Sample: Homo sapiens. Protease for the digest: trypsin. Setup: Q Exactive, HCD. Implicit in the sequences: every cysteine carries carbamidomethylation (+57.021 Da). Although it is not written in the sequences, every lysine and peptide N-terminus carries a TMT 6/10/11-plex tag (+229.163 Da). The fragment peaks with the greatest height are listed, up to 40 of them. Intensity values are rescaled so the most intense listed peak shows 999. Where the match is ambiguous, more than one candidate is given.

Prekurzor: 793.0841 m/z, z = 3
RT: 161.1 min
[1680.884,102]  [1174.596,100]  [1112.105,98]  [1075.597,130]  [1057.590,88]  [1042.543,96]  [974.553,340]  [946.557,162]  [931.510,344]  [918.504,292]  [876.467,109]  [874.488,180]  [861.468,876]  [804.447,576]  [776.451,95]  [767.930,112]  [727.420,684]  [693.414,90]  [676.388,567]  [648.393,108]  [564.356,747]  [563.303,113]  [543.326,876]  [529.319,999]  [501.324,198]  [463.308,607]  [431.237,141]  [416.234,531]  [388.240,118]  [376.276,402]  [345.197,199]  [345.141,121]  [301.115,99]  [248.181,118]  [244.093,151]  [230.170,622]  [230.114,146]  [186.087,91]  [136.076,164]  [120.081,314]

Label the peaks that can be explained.
376.276 y1 +K, 463.308 y2 +S, 564.356 y3 +T, 727.420 y4 +Y, 874.488 y5 +F, 931.510 y6 +G, 1174.596 y8 +DQ, 345.197 b1 +D, 416.234 b2 +A, 529.319 b3 +I, 676.388 b4 +F, 804.447 b5 +Q, 861.468 b6 +G, 974.553 b7 +L, 1075.597 b8 +T, 1042.543 y7-NH3, 1057.590 b8-H2O, 388.240 a2, 501.324 a3, 648.393 a4, 776.451 a5, 946.557 a7, 186.087 internal-QG, 230.114 internal-TQ, 244.093 internal-QD, 301.115 internal-DQG, 345.141 internal-TQD, 120.081 imm. F, 136.076 imm. Y, 230.170 tag ion

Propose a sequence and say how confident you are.
DAIFQGLTQDQGFYTSK
ID confidence: confident, 99%
Not ruled out: none